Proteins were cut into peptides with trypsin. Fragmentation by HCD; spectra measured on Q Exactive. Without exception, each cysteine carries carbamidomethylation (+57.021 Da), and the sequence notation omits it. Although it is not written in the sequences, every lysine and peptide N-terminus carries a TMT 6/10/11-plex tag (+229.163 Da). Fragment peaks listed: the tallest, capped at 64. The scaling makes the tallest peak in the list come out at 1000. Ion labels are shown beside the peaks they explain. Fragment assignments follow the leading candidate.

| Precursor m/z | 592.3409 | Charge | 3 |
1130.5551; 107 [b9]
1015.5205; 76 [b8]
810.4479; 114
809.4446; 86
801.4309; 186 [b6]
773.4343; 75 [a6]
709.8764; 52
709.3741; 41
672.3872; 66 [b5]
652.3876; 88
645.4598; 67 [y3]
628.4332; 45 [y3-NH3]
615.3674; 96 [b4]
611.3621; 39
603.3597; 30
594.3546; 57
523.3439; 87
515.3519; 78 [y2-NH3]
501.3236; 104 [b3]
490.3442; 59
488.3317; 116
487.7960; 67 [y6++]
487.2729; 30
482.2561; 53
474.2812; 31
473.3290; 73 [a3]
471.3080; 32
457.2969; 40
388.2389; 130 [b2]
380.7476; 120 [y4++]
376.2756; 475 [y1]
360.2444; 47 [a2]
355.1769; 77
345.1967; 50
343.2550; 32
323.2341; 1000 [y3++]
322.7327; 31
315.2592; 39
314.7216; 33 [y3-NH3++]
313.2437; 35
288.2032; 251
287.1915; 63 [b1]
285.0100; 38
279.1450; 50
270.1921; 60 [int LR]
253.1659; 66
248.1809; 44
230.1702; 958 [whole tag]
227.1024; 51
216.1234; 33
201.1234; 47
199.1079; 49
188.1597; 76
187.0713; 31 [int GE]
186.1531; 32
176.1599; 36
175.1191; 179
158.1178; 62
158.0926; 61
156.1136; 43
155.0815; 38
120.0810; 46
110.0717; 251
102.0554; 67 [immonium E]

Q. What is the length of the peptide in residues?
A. Its length is 12 residues.

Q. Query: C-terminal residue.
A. It is lysine (K).

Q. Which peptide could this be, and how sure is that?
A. GTINGEVDDLRK, 0.99